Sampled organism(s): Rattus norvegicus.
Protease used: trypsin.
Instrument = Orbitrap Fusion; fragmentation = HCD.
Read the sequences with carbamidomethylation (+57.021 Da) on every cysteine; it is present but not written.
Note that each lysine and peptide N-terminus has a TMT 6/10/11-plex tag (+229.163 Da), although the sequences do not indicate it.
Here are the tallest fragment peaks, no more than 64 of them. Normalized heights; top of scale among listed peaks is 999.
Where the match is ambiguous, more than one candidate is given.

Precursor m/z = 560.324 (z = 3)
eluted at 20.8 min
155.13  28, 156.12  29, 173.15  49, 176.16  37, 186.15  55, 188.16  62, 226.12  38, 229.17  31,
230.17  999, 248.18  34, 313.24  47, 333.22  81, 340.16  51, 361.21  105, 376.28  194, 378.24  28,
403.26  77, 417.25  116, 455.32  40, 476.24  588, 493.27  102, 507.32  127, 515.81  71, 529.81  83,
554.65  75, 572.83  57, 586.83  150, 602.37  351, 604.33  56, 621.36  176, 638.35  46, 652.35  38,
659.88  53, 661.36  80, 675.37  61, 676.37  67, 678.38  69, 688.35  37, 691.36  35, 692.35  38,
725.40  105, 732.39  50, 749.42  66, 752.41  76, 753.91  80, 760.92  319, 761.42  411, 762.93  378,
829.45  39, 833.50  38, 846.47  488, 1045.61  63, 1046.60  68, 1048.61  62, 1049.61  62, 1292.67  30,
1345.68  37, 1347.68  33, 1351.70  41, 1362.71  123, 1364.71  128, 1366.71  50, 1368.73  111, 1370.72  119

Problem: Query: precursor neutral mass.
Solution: Computed: 1677.950 Da. Method: (m/z − 1.00728) × 3.

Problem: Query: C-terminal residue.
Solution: It is lysine (K).

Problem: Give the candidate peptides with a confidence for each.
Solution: MDKPQNMK (0.99)

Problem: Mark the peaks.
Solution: cleaved tag 230.17 | b_2 476.24 | y_5 846.47 | y_6++ 602.37 | y_1 376.28 | y_3 621.36 | b_6++ 586.83 | y_2 507.32 | b_3++ 417.25 | b_1 361.21 | b_5++ 529.81 | a_1 333.22 | parent-NH3+++ 554.65 | y_4 749.42 | y_3-NH3 604.33 | y_7++ 659.88 | PQN internal 340.16 | y_4-NH3 732.39 | y_5-NH3 829.45 | b_3 833.50 | b_7++ 652.35